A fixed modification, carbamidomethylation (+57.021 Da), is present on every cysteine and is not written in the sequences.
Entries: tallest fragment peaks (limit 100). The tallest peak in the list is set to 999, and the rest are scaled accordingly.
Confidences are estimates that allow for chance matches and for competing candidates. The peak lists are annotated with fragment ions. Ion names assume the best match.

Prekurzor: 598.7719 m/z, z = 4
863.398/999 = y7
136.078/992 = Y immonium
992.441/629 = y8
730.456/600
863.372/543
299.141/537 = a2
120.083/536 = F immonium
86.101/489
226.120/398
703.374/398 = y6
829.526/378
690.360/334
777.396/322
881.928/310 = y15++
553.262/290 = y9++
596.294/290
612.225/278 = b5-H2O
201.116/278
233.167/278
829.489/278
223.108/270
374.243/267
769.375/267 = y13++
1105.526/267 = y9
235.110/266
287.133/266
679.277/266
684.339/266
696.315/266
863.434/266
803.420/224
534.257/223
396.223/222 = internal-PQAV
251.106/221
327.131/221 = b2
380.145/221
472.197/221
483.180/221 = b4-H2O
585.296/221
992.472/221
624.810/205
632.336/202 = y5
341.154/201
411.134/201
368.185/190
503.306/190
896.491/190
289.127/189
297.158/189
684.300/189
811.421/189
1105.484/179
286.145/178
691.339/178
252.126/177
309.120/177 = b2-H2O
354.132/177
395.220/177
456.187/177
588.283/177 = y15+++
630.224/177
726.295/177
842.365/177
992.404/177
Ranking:
- YYSSEPQAVDFLECAEEARK 0.90
Formula: C104H154N26O37S | Precursor mass error: -4.3 ppm | Explained intensity: 36% | Bond coverage: 8 of 19 | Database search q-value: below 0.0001 | Species: Homo sapiens

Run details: Source organism: Homo sapiens. The protease here was trypsin. MS/MS acquired on TripleTOF 5600.